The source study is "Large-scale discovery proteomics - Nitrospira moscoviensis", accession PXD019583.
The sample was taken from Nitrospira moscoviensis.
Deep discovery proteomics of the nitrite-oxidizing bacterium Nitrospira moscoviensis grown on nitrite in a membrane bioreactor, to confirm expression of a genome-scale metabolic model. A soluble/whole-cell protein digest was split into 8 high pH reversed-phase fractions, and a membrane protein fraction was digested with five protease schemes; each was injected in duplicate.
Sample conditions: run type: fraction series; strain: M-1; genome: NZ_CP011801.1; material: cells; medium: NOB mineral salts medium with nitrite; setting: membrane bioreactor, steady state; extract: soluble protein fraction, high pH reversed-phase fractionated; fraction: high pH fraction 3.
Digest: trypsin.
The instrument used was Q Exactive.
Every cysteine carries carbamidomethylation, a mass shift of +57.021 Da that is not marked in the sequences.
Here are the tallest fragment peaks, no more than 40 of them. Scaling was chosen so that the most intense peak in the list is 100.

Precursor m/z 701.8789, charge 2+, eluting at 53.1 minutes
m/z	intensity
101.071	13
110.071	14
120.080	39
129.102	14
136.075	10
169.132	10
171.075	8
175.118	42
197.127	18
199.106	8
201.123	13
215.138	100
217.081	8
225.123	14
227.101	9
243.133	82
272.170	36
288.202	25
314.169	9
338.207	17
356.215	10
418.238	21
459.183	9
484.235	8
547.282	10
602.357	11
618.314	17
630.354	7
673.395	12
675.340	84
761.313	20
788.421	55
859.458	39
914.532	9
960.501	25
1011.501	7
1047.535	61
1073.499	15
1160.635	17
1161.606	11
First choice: EIISTAIGAEAATR
Confidence in the match: 0.99
Elemental formula: C59H103N17O22; Mass error: -2.2 ppm; Intensity explained: 65%; Protein: Cation efflux system protein CzcA (czcA, A0A0K2GDU9); Observed mass: 1401.743 Da; Residues whose order the peaks leave open: E1-I2, A11-T13
Annotation:
a2 215.138
y7 675.340
b2 243.133
y11 1047.535
y8 788.421
y1 175.118
y9 859.458
y10 960.501
y4 418.238
b3-H2O 338.207
y12 1160.635
y6 618.314
b2-H2O 225.123
int IS 201.123
b3 356.215
y5 547.282